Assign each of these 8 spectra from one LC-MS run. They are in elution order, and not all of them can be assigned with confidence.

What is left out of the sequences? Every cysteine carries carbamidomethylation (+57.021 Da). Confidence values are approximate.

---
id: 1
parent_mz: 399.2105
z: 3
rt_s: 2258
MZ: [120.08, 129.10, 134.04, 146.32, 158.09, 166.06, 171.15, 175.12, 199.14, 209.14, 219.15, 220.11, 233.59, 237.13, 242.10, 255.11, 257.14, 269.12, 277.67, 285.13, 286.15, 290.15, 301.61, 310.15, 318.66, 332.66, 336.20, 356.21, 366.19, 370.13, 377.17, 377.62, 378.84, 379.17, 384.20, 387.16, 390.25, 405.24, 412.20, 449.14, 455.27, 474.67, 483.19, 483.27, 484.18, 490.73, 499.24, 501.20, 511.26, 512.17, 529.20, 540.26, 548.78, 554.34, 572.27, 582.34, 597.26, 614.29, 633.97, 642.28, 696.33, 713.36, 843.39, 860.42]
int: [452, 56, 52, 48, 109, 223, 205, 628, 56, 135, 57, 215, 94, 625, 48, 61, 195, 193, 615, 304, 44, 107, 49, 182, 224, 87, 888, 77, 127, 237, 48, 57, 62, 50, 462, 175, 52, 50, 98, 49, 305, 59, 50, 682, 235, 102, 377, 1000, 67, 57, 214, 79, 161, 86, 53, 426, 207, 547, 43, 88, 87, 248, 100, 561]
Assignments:
- Imm-F, 120.08
- y1-NH3, 158.09
- a2, 171.15
- y1, 175.12
- b2, 199.14
- int(VH-CO), 209.14
- int(VH), 237.13
- y4-H2O²⁺, 242.10
- int(HF-CO), 257.14
- int(HF), 285.13
- y2, 290.15
- b3, 336.20
- y9³⁺, 366.19
- y3-NH3, 370.13
- int(VHF), 384.20
- y3, 387.16
- b7²⁺, 405.24
- a4, 455.27
- y4-H2O, 483.19
- b4, 483.27
- y4-NH3, 484.18
- y8-NH3²⁺, 490.73
- y8²⁺, 499.24
- y4, 501.20
- y9-NH3²⁺, 540.26
- y9²⁺, 548.78
- a5, 554.34
- b5, 582.34
- y5-NH3, 597.26
- y5, 614.29
- y6-NH3, 696.33
- y6, 713.36
- y7-NH3, 843.39
- y7, 860.42
Peptide: VVHFVLNN(-nh3)DR
Confidence in the match: 0.85

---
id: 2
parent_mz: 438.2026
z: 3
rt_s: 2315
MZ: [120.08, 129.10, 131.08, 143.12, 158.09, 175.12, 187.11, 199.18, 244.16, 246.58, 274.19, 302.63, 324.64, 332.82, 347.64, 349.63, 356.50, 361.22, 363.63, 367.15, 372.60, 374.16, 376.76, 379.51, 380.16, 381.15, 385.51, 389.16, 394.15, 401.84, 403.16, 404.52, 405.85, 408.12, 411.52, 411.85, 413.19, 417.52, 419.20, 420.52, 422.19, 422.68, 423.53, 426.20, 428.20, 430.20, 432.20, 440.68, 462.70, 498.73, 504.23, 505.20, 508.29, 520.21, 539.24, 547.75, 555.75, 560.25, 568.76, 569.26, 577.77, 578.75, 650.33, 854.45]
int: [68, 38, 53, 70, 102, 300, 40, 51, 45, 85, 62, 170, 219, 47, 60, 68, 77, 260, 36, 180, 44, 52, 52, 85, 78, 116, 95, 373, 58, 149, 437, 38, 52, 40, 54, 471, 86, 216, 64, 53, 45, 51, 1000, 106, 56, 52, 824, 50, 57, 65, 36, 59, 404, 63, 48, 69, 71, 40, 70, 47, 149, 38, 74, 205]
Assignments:
- Imm-F, 120.08
- a2, 131.08
- y1-NH3, 158.09
- y1, 175.12
- y2, 274.19
- y9³⁺, 356.50
- y3, 361.22
- y10³⁺, 385.51
- b8-H2O²⁺, 394.15
- b8²⁺, 403.16
- y11³⁺, 419.20
- y7²⁺, 430.20
- precursor-H2O³⁺, 432.20
- y8²⁺, 498.73
- y4, 508.29
- b10²⁺, 520.21
- y10-H2O²⁺, 568.76
- y10-NH3²⁺, 569.26
- y10²⁺, 577.77
Peptide: GTSAHLAEFSVR plus a calcium ion in place of two protons (+37.947 Da), site not determined
Confidence in the match: 0.90

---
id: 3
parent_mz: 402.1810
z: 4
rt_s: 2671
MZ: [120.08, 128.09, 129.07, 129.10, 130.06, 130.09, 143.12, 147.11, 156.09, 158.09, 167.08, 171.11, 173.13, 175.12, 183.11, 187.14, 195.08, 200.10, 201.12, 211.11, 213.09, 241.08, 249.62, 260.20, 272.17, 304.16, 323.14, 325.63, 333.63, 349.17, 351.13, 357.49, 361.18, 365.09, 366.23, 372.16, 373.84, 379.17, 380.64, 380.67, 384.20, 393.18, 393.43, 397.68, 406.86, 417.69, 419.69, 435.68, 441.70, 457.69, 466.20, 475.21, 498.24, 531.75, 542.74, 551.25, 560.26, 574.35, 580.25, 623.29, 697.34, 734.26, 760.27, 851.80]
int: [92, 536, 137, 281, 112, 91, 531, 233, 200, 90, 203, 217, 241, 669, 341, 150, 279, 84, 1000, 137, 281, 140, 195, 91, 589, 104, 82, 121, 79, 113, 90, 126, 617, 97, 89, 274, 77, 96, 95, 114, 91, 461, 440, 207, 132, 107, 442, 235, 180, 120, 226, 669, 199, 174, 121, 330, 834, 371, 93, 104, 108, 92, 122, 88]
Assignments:
- y1-NH3, 158.09
- y1, 175.12
- b2-H2O, 241.08
- y4²⁺, 249.62
- y2, 304.16
- y6²⁺, 349.17
- y3, 361.18
- y10³⁺, 373.84
- precursor-H2O⁴⁺, 397.68
- y11³⁺, 406.86
- y8-H2O²⁺, 466.20
- y8²⁺, 475.21
- y4, 498.24
- y9²⁺, 531.75
- y10-H2O²⁺, 551.25
- y10²⁺, 560.26
- y6, 697.34
Peptide: EEEVGLDLAQHGER plus an aluminium ion in place of three protons (+23.958 Da), site not determined
Confidence in the match: 0.90

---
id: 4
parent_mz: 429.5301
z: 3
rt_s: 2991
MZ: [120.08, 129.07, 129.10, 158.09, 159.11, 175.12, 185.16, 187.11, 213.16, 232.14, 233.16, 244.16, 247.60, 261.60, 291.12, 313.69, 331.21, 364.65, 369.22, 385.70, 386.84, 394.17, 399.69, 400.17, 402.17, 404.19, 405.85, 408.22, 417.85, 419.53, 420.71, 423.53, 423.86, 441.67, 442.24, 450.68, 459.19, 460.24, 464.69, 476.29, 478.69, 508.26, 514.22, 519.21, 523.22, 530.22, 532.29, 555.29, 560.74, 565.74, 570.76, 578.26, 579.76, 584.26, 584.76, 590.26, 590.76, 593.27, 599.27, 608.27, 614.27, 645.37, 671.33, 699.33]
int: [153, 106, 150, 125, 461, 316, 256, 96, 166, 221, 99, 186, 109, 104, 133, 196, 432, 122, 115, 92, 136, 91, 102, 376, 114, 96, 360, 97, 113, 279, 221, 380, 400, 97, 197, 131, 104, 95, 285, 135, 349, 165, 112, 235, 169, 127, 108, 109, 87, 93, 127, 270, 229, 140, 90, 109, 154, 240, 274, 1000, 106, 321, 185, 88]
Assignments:
- Imm-F, 120.08
- b2, 129.07
- y1-NH3, 158.09
- y1, 175.12
- y2, 232.14
- y3, 331.21
- y10³⁺, 386.84
- y7²⁺, 402.17
- y11³⁺, 405.85
- precursor-H2O³⁺, 423.53
- precursor-NH3³⁺, 423.86
- y8-NH3²⁺, 450.68
- y8²⁺, 459.19
- y9-H2O²⁺, 514.22
- y9²⁺, 523.22
- y10-H2O²⁺, 570.76
- y10²⁺, 579.76
- y11-H2O²⁺, 599.27
- y11²⁺, 608.27
Peptide: AGLQNSAFEVGR + a calcium ion in place of two protons (+37.947 Da) (site open)
Confidence in the match: 0.90

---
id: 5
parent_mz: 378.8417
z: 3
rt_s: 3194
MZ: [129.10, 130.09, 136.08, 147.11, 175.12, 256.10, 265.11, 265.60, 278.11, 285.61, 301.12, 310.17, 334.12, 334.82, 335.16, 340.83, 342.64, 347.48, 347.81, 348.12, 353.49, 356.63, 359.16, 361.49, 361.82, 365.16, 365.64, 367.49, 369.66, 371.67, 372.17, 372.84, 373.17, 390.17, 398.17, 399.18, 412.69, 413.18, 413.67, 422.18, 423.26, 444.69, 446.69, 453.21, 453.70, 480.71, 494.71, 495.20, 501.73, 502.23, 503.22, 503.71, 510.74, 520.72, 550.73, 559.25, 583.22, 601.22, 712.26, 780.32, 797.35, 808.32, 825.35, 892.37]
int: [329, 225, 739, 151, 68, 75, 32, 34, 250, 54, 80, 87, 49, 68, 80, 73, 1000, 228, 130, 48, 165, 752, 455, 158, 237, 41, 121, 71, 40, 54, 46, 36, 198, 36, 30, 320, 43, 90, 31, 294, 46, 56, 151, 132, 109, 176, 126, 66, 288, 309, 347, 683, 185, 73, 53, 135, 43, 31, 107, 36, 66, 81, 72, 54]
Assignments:
- y1-H2O, 129.10
- y1-NH3, 130.09
- Imm-Y, 136.08
- y1, 147.11
- y2, 310.17
- y8³⁺, 340.83
- y6-H2O²⁺, 371.67
- y6-NH3²⁺, 372.17
- precursor-H2O³⁺, 372.84
- precursor-NH3³⁺, 373.17
- y3, 423.26
- y7-H2O²⁺, 453.21
- y7-NH3²⁺, 453.70
- y8-H2O²⁺, 501.73
- y8-NH3²⁺, 502.23
- y8²⁺, 510.74
- b6, 712.26
- a7, 797.35
- b7-NH3, 808.32
- b7, 825.35
Peptide: NPYVAELYK with a calcium ion in place of two protons (+37.947 Da) (unlocalised)
Confidence in the match: 0.90

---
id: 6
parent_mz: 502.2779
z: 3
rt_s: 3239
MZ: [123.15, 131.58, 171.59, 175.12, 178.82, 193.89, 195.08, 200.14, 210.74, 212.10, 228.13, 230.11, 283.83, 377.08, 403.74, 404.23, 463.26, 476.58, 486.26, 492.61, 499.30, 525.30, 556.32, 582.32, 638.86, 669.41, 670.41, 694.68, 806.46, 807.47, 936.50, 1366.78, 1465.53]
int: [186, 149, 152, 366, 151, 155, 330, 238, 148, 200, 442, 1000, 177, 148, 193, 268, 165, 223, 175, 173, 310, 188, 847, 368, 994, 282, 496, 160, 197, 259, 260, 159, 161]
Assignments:
- y1, 175.12
- b2-H2O, 212.10
- int(GLG), 228.13
- b2, 230.11
- y8²⁺, 403.74
- y5, 499.30
- y6, 556.32
- y7, 669.41
- y8, 806.46
Peptide: TQLNIEHIGPGLGR
Confidence in the match: 0.90

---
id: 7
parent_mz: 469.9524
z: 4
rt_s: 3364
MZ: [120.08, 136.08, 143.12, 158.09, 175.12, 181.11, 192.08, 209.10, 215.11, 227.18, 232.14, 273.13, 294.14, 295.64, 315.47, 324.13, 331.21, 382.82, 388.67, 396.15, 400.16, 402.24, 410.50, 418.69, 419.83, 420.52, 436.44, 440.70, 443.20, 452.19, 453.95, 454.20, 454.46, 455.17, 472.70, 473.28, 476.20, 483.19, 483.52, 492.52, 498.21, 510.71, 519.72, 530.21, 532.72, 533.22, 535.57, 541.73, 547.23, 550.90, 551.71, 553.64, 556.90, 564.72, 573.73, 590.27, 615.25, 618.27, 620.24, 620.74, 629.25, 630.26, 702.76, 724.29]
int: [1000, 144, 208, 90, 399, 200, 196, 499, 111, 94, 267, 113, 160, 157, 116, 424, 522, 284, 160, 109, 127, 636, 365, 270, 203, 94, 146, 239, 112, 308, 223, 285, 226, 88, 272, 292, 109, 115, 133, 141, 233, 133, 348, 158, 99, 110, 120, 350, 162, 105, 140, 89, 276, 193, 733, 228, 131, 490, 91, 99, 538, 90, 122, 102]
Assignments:
- Imm-F, 120.08
- y1-NH3, 158.09
- y1, 175.12
- a2, 181.11
- b2, 209.10
- y2-NH3, 215.11
- y2, 232.14
- b3, 324.13
- y3, 331.21
- int(HDF), 400.16
- y4, 402.24
- y16⁴⁺, 452.19
- precursor-CH4SO⁴⁺, 453.95
- precursor-CH4SO⁴⁺ M+1, 454.20
- precursor-CH4SO⁴⁺ M+2, 454.46
- y5, 473.28
- y10-CH4SO²⁺, 498.21
- y10²⁺, 530.21
- y11-CH4SO²⁺, 541.73
- int(HDFF), 547.23
- y11-H2O²⁺, 564.72
- y11²⁺, 573.73
- a5, 590.27
- b5, 618.27
- b11-H2O²⁺, 620.24
- b11-H2O²⁺ M+1, 620.74
- b11²⁺, 629.25
- b12²⁺, 702.76
Peptide: AHDFFLSDTGQM(ox)AAVGR + a calcium ion in place of two protons (+37.947 Da) (site open)
Confidence in the match: 0.90

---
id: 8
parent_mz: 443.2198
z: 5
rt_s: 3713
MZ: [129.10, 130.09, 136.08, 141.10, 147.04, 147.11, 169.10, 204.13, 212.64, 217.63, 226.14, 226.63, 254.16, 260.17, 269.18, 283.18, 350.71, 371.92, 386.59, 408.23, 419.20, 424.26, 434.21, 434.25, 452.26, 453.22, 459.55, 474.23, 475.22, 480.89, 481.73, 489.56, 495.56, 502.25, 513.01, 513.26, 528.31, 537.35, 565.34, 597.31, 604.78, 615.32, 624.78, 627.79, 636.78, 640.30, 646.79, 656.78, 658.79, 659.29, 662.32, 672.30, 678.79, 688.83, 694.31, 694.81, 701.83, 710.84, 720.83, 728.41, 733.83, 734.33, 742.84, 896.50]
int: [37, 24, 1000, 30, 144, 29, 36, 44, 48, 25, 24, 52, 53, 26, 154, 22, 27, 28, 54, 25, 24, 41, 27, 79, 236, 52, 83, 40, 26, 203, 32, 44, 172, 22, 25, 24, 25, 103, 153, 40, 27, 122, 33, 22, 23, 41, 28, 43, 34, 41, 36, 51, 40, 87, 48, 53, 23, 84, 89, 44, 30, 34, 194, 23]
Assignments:
- y1-H2O, 129.10
- y1-NH3, 130.09
- Imm-Y, 136.08
- y1, 147.11
- y2, 204.13
- int(PRPT), 452.26
- y8²⁺, 453.22
- y5, 528.31
- int(PRPTL), 565.34
- b5-H2O, 597.31
- b5, 615.32
- y11²⁺, 658.79
- y11²⁺ M+1, 659.29
- y12-CH4SO²⁺, 662.32
- y12²⁺, 694.31
- y12²⁺ M+1, 694.81
- y13-CH4SO²⁺, 710.84
- b6, 728.41
- y13-H2O²⁺, 733.83
- y13-NH3²⁺, 734.33
- y13²⁺, 742.84
- b8, 896.50
Peptide: YPRPTLPAYM(ox)TPIEPQVGK, carrying a calcium ion in place of two protons (+37.947 Da) at an undetermined site
Confidence in the match: 0.40

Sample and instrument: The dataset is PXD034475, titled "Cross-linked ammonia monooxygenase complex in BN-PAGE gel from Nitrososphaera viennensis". Taxon: Nitrososphaera viennensis EN76. Membranes from ultracentrifugation, DDM extraction, BN-PAGE; AMO band cut and cross-linked in-gel with DSSO, trypsin digestion; nano-LC (UltiMate 3000 RSLC) on Q Exactive HF-X, with or without FAIMS at CV -40/-55/-70 V. Sample conditions: strain: EN76; material: membrane protein complex (ammonia monooxygenase band); treatment: DSSO cross-linking; medium: freshwater medium with ammonium chloride and pyruvate, continuous culture; extract: DDM membrane extract, BN-PAGE band 7. The proteins were cleaved with trypsin. Fragmented by HCD.